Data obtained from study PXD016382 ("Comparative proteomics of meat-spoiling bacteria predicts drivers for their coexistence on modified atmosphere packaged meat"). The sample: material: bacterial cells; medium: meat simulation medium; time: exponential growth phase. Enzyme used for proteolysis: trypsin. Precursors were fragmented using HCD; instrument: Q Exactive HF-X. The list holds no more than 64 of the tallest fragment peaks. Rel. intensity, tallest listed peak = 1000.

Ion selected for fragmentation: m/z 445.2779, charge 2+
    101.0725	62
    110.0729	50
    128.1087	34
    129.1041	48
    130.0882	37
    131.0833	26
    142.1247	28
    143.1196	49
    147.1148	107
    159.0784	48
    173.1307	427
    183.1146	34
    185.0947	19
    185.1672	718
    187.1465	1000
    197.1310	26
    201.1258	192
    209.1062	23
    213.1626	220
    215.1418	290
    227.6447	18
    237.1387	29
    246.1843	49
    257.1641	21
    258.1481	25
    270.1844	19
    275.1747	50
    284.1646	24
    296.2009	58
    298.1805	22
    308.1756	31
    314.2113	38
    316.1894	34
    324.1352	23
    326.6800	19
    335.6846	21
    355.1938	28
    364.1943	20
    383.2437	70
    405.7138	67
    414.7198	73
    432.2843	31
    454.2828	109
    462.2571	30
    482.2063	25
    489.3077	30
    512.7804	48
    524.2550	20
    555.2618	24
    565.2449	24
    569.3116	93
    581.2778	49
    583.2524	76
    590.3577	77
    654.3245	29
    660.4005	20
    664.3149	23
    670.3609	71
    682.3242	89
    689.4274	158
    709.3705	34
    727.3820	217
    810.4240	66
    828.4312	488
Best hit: SIVTTIQK, probability 0.98
Chemical formula: C39H72N10O13
Cleavages seen: 5 of 7
Observed mass: 888.541 Da
Ions assigned: a2 173.13, b2 201.13, y6 689.43, y1 147.11, y5 590.36, immonium Q 101.07, y2 275.17, y1-H2O 129.10, y1-NH3 130.09, b2-H2O 183.11, y4 489.31, y2-NH3 258.15, y2-H2O 257.16